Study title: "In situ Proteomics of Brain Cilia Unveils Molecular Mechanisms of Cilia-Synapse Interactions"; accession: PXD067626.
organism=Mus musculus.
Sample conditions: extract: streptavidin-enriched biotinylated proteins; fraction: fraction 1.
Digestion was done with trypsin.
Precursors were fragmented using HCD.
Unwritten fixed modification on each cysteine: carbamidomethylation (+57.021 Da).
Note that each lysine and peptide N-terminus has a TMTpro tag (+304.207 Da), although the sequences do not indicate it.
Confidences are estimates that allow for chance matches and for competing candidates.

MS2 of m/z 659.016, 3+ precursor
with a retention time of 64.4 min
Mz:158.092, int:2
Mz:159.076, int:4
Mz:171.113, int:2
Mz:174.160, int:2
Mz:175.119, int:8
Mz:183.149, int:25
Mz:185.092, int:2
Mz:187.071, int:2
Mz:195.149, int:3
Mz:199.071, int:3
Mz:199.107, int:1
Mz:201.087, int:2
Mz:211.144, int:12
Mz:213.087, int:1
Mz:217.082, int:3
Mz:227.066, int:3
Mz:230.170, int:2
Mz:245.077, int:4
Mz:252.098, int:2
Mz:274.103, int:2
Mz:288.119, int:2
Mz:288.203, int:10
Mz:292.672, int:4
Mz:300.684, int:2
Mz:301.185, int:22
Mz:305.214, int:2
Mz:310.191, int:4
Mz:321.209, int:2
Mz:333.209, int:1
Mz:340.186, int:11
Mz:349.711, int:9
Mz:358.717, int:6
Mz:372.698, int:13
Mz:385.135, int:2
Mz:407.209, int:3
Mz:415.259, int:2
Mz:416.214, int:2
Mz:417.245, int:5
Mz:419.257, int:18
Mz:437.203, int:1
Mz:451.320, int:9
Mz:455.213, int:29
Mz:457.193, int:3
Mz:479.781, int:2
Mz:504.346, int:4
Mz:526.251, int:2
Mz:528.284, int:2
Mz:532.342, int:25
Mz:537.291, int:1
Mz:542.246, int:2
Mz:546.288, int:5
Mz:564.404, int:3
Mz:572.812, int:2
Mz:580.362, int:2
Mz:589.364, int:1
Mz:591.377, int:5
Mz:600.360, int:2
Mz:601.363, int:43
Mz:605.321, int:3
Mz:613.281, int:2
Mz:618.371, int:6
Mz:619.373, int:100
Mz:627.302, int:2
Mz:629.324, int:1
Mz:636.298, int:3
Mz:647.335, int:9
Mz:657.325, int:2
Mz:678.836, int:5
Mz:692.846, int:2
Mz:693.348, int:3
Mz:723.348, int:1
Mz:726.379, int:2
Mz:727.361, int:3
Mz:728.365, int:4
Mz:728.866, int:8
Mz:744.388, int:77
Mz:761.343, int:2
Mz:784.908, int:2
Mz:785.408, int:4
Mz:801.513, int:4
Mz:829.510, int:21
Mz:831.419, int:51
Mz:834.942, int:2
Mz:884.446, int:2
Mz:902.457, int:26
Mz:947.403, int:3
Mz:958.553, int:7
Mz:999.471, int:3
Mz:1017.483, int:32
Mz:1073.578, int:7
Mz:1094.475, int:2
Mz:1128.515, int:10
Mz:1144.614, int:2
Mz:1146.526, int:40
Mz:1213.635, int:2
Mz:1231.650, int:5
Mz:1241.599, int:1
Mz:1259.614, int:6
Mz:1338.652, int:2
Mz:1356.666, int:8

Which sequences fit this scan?
1) NLSPIEDASPTEELR - 0.99

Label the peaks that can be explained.
b3+ 619.373
y6+ 744.388
y7+ 831.419
b3-H2O+ 601.363
y10+ 1146.526
y9+ 1017.483
int(PIED) 455.213
y8+ 902.457
int(PI-CO) 183.149
b2+ 532.342
b5+ 829.510
b1+ 419.257
y6++ 372.698
int(PI) 211.144
int(PIE) 340.186
y2+ 288.203
y10-H2O+ 1128.515
y5+ 647.335
y12+ 1356.666
y1+ 175.119
b7+ 1073.578
b6+ 958.553
y11+ 1259.614
y3+ 417.245
y12++ 678.836
a3+ 591.377
y4+ 546.288
b9+ 1231.650
a5+ 801.513
a2+ 504.346
int(ED) 245.077
int(AS) 159.076
y9-H2O+ 999.471
int(ED-CO) 217.082
y7-H2O++ 407.209
int(ED-H2O) 227.066
y6-NH3+ 727.361
int(PTEE) 457.193
y6-H2O+ 726.379
b8+ 1144.614
intact tag 305.214
y8-H2O+ 884.446
int(PIEDA) 526.251
int(DA) 187.071
y7++ 416.214
int(PIEDAS) 613.281
int(PT-CO) 171.113
int(SP) 185.092
y12-H2O+ 1338.652
b9-H2O+ 1213.635
y1-NH3+ 158.092
int(DAS) 274.103
y11-H2O+ 1241.599
int(PT) 199.107
y5-H2O+ 629.324